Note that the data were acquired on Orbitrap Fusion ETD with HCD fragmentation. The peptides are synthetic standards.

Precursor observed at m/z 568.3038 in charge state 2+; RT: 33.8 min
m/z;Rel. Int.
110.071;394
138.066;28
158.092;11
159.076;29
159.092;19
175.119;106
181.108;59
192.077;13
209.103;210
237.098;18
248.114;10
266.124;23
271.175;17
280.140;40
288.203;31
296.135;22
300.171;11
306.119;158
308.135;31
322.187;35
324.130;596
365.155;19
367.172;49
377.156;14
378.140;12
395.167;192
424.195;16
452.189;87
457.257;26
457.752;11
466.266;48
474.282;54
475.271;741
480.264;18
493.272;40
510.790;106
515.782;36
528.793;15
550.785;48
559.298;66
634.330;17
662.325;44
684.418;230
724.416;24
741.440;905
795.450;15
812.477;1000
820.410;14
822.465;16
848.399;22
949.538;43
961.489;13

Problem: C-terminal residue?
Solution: Residue: arginine (R).

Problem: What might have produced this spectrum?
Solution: DAHAGPIWLR
Probability correct: 99%
Other contenders: -

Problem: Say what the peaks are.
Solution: 175.119 y1; 288.203 y2; 474.282 y3; 684.418 y5; 741.440 y6; 812.477 y7; 949.538 y8; 475.271 y8(2+); 510.790 y9(2+); 324.130 b3; 395.167 b4; 452.189 b5; 662.325 b7; 848.399 b8; 961.489 b9; 158.092 y1-17; 271.175 y2-17; 457.257 y3-17; 724.416 y6-17; 795.450 y7-17; 306.119 b3-18; 377.156 b4-18; 159.076 a2; 296.135 a3; 367.172 a4; 424.195 a5; 634.330 a7; 820.410 a8; 559.298 parent-18(2+); 181.108 int(AH-28); 209.103 int(AH); 266.124 int(HAG); 280.140 int(AHA); 300.171 int(IW); 110.071 imm H; 159.092 imm W

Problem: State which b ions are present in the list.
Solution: b3, b4, b5, b7, b8 and b9.